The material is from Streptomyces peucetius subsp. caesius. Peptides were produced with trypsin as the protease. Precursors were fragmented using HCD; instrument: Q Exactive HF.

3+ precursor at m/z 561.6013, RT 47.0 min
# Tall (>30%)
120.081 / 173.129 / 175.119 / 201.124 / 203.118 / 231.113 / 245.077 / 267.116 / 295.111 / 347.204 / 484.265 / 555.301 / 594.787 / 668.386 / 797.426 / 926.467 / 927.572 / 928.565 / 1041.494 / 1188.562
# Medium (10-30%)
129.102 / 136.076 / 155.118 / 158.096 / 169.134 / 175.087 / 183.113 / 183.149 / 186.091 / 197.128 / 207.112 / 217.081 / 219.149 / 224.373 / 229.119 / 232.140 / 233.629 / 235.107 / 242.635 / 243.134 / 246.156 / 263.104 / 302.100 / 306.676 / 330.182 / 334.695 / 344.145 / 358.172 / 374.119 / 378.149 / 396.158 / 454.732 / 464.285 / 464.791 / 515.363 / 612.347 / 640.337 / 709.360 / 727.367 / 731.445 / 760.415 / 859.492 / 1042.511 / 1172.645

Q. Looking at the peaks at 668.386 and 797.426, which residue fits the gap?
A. A difference of 129.040 is observed; it matches glutamate (E), residue mass 129.043.

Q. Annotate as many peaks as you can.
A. 175.119 (y1+); 246.156 (y2+); 347.204 (y3+); 484.265 (y4+); 242.635 (y4++); 555.301 (y5+); 668.386 (y6+); 334.695 (y6++); 797.426 (y7+); 926.467 (y8+); 1041.494 (y9+); 1188.562 (y10+); 594.787 (y10++); 295.111 (b2+); 396.158 (b3+); 330.182 (y3-NH3+); 233.629 (y4-H2O++); 454.732 (y8-H2O++); 231.113 (b2-CH4SO+); 378.149 (b3-H2O+); 267.116 (a2+); 173.129 (internal-TV-CO); 183.113 (internal-TV-H2O); 201.124 (internal-TV); 217.081 (internal-DE-CO); 235.107 (internal-FD-CO); 243.134 (internal-EL); 245.077 (internal-DE); 263.104 (internal-FD); 374.119 (internal-DEE); 120.081 (F immonium)

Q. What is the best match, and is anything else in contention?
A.
1. M(+15.99)FTVFDEELAHTAR | 0.99

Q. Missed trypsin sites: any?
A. There are none.

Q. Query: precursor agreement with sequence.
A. The deviation from the calculated m/z of 561.5996 is +3.0 ppm.

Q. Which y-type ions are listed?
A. y1, y2, y3, y4, y5, y6, y7, y8, y9 and y10.

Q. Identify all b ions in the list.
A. b2 and b3.